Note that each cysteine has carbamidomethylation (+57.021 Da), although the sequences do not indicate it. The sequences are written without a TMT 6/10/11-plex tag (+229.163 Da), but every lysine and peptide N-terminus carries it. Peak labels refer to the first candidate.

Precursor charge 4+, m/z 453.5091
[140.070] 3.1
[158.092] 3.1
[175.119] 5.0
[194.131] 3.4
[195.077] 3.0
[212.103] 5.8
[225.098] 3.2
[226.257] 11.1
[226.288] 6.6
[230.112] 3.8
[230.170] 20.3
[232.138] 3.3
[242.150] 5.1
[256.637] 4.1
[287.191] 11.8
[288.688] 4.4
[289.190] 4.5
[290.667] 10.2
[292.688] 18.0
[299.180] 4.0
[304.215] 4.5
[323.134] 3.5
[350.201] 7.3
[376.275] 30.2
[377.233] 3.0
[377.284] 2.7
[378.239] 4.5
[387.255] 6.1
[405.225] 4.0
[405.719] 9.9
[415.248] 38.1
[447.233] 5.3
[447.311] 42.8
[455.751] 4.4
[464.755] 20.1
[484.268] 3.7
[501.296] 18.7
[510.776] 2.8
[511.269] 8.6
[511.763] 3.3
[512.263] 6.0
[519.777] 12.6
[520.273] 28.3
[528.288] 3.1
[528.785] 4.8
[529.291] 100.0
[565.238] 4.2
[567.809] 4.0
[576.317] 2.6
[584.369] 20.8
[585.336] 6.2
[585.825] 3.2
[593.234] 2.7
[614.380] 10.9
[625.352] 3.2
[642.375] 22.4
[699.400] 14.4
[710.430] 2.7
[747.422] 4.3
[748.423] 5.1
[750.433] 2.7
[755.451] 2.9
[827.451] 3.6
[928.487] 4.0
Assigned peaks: y1 +K = 376.275, y2 +A = 447.311, y3 +H = 584.369, y3++ = 292.688, y4 +D = 699.400, y4++ = 350.201, y5 +Q = 827.451, y6++ +T = 464.755, y7++ +Q = 528.785, b1 +G = 287.191, b2 +Q = 415.248, b3 +N = 529.291, b4 +L = 642.375, b5 +L = 755.451, y5-H2O++ = 405.225, y5-NH3++ = 405.719, y6-H2O++ = 455.751, y7-H2O++ = 519.777, y7-NH3++ = 520.273, y8-H2O++ = 576.317, b3-NH3 = 512.263, b4-NH3 = 625.352, a2 = 387.255, a3 = 501.296, a4 = 614.380, int QT-H2O = 212.103, int QT = 230.112, int LQ = 242.150, cleaved tag = 230.170
Likeliest peptide: GQNLLQTQDHAK (almost certain, 99%)
Mods: only the fixed ones; Chemical formula: C72[13C]8H133N21[15N]2O24; Theoretical neutral mass: 1810.0103 Da; Error: -1.7 ppm; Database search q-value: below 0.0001; From protein: Proliferation marker protein Ki-67 (MKI67, P46013); Protein positions: 982-993; Neutral mass: 1810.007 Da

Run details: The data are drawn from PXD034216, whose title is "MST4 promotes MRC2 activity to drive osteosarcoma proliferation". This sample is of Homo sapiens origin. Sample details: strain: SaOS-2; material: osteosarcoma cells; tmt mix: MST4 overexpression and empty vector control, three replicates each. Protease for the digest: trypsin. The peptide ions were fragmented by HCD; the mass spectrometer was Orbitrap Fusion.